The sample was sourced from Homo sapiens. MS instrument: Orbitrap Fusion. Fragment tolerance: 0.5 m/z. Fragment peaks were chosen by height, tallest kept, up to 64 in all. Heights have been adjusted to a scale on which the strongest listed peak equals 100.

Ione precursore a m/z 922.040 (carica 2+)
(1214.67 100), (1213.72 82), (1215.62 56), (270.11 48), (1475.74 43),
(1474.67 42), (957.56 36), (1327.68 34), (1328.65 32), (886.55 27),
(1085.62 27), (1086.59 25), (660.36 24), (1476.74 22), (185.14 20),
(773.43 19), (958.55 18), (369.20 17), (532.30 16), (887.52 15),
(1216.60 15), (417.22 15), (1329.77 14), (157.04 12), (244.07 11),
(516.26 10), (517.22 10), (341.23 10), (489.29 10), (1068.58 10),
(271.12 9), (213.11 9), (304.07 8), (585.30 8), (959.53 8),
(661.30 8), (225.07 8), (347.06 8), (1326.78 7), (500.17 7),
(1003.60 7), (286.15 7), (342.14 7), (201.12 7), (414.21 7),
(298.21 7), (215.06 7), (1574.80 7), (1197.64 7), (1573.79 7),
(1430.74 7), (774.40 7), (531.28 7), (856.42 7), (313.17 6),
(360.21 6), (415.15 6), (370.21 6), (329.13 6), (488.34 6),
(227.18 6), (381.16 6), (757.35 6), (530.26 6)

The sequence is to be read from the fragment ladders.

For precursor m/z 922.040 and charge 2+: neutral mass 1842.065 Da.

y series from the C-terminal end, starting value H2O + H+ (19.018):
y? 185.14: +166.12 = an unresolved gap
y? 298.21: +113.07 = L/I
y? 532.30: +234.09 = a gap that could be A + Y, or F + S, or H + P, or M(+15.99) + S
y? 660.36: +128.06 = K/Q
y? 773.43: +113.07 = L/I
y? 886.55: +113.12 = L/I
y? 957.56: +71.01 = A
y? 1085.62: +128.06 = K/Q
y? 1214.67: +129.05 = E
y? 1327.68: +113.01 = L/I
y? 1474.67: +146.99 = F
y? 1573.79: +99.12 = V
End of the y ladder to MH+: 269.28 = a gap that could be L/I + R

b series (read from the N-terminus; start 1.007, a proton):
b? 157.04: +156.03 = a gap that could be R, or G + V
b? 270.11: +113.07 = L/I
b? 516.26: +246.15 = a gap that could be D + M, or F + V, or M(+15.99) + V

The steps fix <156.03>LVFLE(K/Q)ALL(K/Q)<234.09>L<166.12>, where a mass stands for residues that they leave open. Each L may be isoleucine.

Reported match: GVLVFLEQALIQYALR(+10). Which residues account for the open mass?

156.03 Da is GV, whose residues add up to 156.090.
234.09 Da is YA, whose residues add up to 234.100.
166.12 Da is R(+10), whose residues add up to 166.109.
Peptide mass: 1842.064 Da (calculated).

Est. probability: 99%
Peak identities: 1214.67 = y10, 1215.62 = y10 13C, 270.11 = b3, 1475.74 = y12 13C, 1474.67 = y12, 957.56 = y8, 1327.68 = y11, 1328.65 = y11 13C, 886.55 = y7, 1085.62 = y9, 660.36 = y5, 185.14 = y1, 773.43 = y6, 958.55 = y8 13C, 369.20 = y3 or b4, 532.30 = y4, 887.52 = y7 13C, 157.04 = b2, 516.26 = b5, 341.23 = a4, 1068.58 = y9-NH3, 661.30 = y5 13C, 298.21 = y2, 1574.80 = y13 13C, 1197.64 = y10-NH3, 1573.79 = y13, 774.40 = y6 13C, 488.34 = a5